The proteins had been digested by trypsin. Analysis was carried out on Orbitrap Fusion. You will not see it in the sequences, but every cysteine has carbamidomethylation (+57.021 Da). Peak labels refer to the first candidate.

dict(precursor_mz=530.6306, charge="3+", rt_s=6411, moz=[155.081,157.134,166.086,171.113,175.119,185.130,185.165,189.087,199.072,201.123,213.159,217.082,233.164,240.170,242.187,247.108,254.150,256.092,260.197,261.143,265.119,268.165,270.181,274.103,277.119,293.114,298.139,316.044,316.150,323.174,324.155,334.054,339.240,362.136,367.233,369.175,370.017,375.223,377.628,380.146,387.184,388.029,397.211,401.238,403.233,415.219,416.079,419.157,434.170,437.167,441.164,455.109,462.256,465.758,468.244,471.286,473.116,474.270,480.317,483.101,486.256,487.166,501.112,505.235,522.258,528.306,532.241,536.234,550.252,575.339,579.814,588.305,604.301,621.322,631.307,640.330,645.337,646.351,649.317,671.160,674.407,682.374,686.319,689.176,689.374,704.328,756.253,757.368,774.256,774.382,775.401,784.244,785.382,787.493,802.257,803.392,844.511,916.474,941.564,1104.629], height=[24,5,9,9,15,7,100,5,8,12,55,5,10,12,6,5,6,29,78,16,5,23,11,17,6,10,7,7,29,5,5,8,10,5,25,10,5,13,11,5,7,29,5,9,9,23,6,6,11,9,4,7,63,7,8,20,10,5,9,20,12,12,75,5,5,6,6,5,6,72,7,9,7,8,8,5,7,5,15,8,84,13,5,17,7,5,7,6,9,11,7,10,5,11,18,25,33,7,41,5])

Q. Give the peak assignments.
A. 155.08: int. PG, 171.11: int. LG, 185.17: a(2), 189.09: int. SE-CO, 199.07: int. SE-H2O, 201.12: int. IS, 213.16: b(2), 217.08: int. SE, 242.19: a(3), 256.09: int. GSE-H2O, 260.20: y(2), 265.12: int. EY-CO, 268.17: int. PGI, 270.18: b(3), 274.10: int. GSE, 293.11: int. EY, 298.14: int. ISD-H2O, 316.15: int. ISD, 362.14: int. SEY-H2O, 367.23: int. PGIV, 375.22: y(3), 380.15: int. SEY, 387.18: int. LGSE, 415.22: int. VISD, 437.17: int. GSEY, 462.26: y(4), 468.24: b(5)-H2O, 471.29: y(9) 2+, 480.32: int. PGIVI, 486.26: b(5), 575.34: y(5), 621.32: a(6), 631.31: b(6)-H2O, 649.32: b(6), 674.41: y(6), 775.40: a(8), 785.38: b(8)-H2O, 787.49: y(7), 803.39: b(8), 844.51: y(8), 916.47: b(9), 941.56: y(9), 1104.63: y(10)

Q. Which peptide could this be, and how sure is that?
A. VLGSEYPGIVISDIK (confidence 99%)

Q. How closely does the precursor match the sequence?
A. m/z (calc) = 530.6310; error = -0.8 ppm.

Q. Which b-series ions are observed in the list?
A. b2, b3, b5, b6, b8 and b9.